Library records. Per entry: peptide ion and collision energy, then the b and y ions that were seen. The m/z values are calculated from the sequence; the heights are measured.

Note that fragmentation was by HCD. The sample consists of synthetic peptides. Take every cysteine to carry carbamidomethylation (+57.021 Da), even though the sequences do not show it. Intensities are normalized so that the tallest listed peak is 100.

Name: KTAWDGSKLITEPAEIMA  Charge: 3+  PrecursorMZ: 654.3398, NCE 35
221.10 100 y2
230.15 10 b2
301.19 6 b3
334.18 4 y3
487.27 9 b4
494.27 4 b9++
550.81 5 b10++
601.33 5 b11++
602.29 20 b5
651.85 7 y12++
659.31 4 b6
665.85 39 b12++
714.38 9 b13++
746.35 7 b7
749.90 32 b14++
814.42 70 b15++
870.96 12 b16++
874.44 5 b8
987.53 4 b9
1100.61 9 b10
1201.66 3 b11
1330.70 10 b12

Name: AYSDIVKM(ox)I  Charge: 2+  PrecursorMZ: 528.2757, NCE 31
132.10 14 y1
235.11 81 b2
279.14 48 y2
322.14 12 b3
407.23 100 y3
437.17 21 b4
506.30 52 y4
550.25 8 b5
619.38 25 y5
649.32 6 b6
734.41 22 y6
821.44 99 y7
924.45 9 b8

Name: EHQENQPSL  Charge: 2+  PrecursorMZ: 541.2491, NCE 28
110.07 1 immonium H
132.10 8 y1
219.13 10 y2
267.11 9 b2
316.19 91 y3
319.63 5 b5++
383.66 15 b6++
395.17 10 b3
432.19 4 b7++
444.25 1 y4
475.70 5 b8++
524.21 9 b4
638.25 20 b5
766.31 100 b6
863.36 1 b7
950.40 5 b8

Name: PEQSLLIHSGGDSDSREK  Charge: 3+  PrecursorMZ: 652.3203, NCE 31
147.11 11 y1
227.10 100 b2
355.16 41 b3
442.19 14 b4
459.76 31 b8++
503.27 17 b9++
519.23 5 y10++
519.29 53 y4
555.28 18 b5
560.29 4 b11++
587.76 70 y11++
617.81 6 b12++
634.32 6 y5
644.30 30 y12++
668.36 29 b6
700.84 29 y13++
718.84 11 b14++
721.35 20 y6
757.38 26 y14++
781.45 12 b7
800.90 66 y15++
864.93 87 y16++
893.40 14 y8
918.50 8 b8
929.45 83 y17++
950.42 42 y9
1037.45 72 y10
1174.51 36 y11
1287.59 10 y12